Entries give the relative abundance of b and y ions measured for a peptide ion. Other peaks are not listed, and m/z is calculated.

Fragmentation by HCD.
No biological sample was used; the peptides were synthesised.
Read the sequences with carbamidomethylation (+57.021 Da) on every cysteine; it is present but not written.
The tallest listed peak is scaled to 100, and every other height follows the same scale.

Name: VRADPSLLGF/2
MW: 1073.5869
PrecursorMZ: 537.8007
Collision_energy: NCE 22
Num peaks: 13
166.086 34 y1
223.108 78 y2
336.192 24 y3
370.208 13 b7^2+
426.751 33 b8^2+
442.241 8 b4
449.276 2 y4
455.261 33 b9^2+
626.326 10 b6
633.361 3 y6
739.410 100 b7
852.494 94 b8
909.515 41 b9

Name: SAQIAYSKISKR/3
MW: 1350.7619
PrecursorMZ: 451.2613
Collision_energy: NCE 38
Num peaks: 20
159.076 55 b2
175.119 68 y1
252.169 1 y4^2+
287.135 15 b3
303.214 9 y2
316.216 11 y5^2+
359.732 35 y6^2+
390.246 63 y3
400.219 2 b4
441.264 43 y7^2+
476.782 52 y8^2+
481.769 2 b9^2+
503.330 84 y4
533.324 13 y9^2+
589.332 12 b11^2+
631.425 40 y5
718.457 100 y6
881.520 48 y7
952.557 58 y8
1065.641 6 y9

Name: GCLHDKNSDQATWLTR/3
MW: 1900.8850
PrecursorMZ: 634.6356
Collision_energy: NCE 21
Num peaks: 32
175.119 10 y1
218.059 20 b2
276.167 16 y2
331.143 8 b3
338.692 6 y5^2+
389.251 24 y3
413.187 6 b7^2+
438.240 12 y7^2+
456.703 12 b8^2+
468.202 14 b4
514.217 98 b9^2+
575.330 60 y4
578.246 60 b10^2+
583.229 8 b5
613.765 98 b11^2+
660.339 10 y11^2+
664.288 56 b12^2+
676.378 100 y5
711.324 4 b6
717.852 30 y12^2+
747.415 62 y6
757.328 18 b13^2+
786.382 50 y13^2+
813.870 16 b14^2+
825.367 4 b7
842.924 32 y14^2+
864.394 6 b15^2+
875.473 46 y7
912.399 2 b8
990.500 8 y8
1027.426 12 b9
1226.522 4 b11

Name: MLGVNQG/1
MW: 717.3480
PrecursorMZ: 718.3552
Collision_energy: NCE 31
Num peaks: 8
204.098 21 y2
245.132 58 b2
302.153 100 b3
318.141 59 y3
401.222 16 b4
474.231 6 y5
515.265 19 b5
643.323 11 b6

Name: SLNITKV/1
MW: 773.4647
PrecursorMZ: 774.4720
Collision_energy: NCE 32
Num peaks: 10
201.123 26 b2
246.181 30 y2
315.166 100 b3
347.229 34 y3
428.250 26 b4
460.313 10 y4
529.298 23 b5
574.356 12 y5
657.393 3 b6
687.440 2 y6

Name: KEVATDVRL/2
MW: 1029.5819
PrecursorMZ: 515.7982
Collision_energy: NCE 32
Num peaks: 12
258.145 10 b2
288.203 3 y2
357.213 12 b3
387.271 100 y3
428.250 5 b4
450.251 3 b8^2+
502.298 8 y4
603.346 21 y5
644.325 21 b6
674.383 55 y6
773.452 99 y7
902.494 80 y8

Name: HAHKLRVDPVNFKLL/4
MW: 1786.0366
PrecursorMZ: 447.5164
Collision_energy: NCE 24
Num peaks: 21
132.102 5 y1
209.103 9 b2
237.632 4 b4^2+
245.186 4 y2
260.678 2 y4^2+
317.700 4 y5^2+
319.851 100 b8^3+
346.162 2 b3
352.202 79 b9^3+
373.281 12 y3
385.224 22 b10^3+
415.760 2 y7^2+
423.239 11 b11^3+
479.272 32 b8^2+
520.349 13 y4
527.799 78 b9^2+
552.655 3 b14^3+
577.333 16 b10^2+
634.392 43 y5
707.889 2 b12^2+
830.513 4 y7

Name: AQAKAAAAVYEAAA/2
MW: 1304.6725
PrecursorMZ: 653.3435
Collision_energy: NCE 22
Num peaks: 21
136.074 7 Imm-Y
161.092 6 y2
200.103 3 b2
232.129 7 y3
271.140 1 b3
361.172 4 y4
391.730 6 b9^2+
470.272 1 b5
473.261 19 b10^2+
524.235 7 y5
537.783 99 b11^2+
541.309 4 b6
573.301 100 b12^2+
608.820 30 b13^2+
612.346 5 b7
623.304 2 y6
683.383 8 b8
782.452 28 b9
945.515 7 b10
1074.558 9 b11
1145.595 5 b12

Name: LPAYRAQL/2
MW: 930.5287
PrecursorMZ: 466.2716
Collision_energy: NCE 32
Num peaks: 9
132.102 6 y1
211.144 6 b2
400.724 3 b7^2+
409.730 89 y7^2+
487.299 5 y4
650.362 44 y5
721.399 100 y6
800.441 2 b7
818.452 54 y7

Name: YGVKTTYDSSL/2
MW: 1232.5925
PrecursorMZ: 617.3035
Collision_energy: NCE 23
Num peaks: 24
132.102 41 y1
219.134 100 y2
221.092 17 b2
306.166 23 y3
320.160 18 b3
421.193 12 y4
448.255 12 b4
464.724 24 b8^2+
507.261 3 y9^2+
508.240 36 b9^2+
535.772 20 y10^2+
549.303 10 b5
551.756 29 b10^2+
584.256 30 y5
650.351 13 b6
685.304 12 y6
786.352 32 y7
813.414 23 b7
914.447 74 y8
928.441 42 b8
1013.515 9 y9
1015.473 66 b9
1070.536 27 y10
1102.505 40 b10

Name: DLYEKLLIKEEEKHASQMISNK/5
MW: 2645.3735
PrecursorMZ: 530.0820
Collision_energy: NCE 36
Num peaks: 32
131.081 1 y2^2+
147.113 32 y1
174.598 2 y3^2+
229.118 26 b2
261.156 22 y2
296.660 2 y5^2+
348.188 100 y3
392.182 5 b3
461.272 35 y4
508.253 5 y9^2+
521.224 2 b4
553.610 3 y14^3+
572.301 1 y10^2+
591.305 3 y15^3+
592.312 11 y5
614.000 2 b15^3+
629.000 2 y16^3+
643.011 3 b16^3+
666.694 2 y17^3+
685.697 10 b17^3+
709.393 3 y18^3+
720.371 2 y6
729.377 3 b18^3+
752.401 2 b12^2+
762.403 4 b6
765.865 3 y13^2+
807.403 2 y7
829.912 3 y14^2+
875.487 3 b7
878.440 2 y8
988.571 2 b8
1028.042 1 b17^2+

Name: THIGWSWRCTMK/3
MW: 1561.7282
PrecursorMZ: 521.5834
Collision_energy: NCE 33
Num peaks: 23
147.113 28 y1
239.114 100 b2
278.153 8 y2
352.198 23 b3
379.201 2 y3
409.219 4 b4
441.210 2 y6^2+
484.726 8 y7^2+
539.232 3 y4
577.765 14 y8^2+
592.775 9 b9^2+
595.299 3 b5
606.276 77 y9^2+
643.298 9 b10^2+
662.818 92 y10^2+
682.331 1 b6
695.333 6 y5
708.819 2 b11^2+
731.348 5 y11^2+
881.412 7 y6
968.444 17 y7
1154.523 2 y8
1211.545 8 y9

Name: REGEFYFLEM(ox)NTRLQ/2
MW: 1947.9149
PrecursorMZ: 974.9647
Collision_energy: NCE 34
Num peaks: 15
147.076 13 y1
260.160 20 y2
286.151 13 b2
416.262 13 y3
472.215 33 b4
517.309 13 y4
619.283 13 b5
631.352 13 y5
778.388 7 y6
782.347 20 b6
845.388 13 b13^2+
907.430 100 y7
929.415 33 b7
1042.499 27 b8
1171.542 53 b9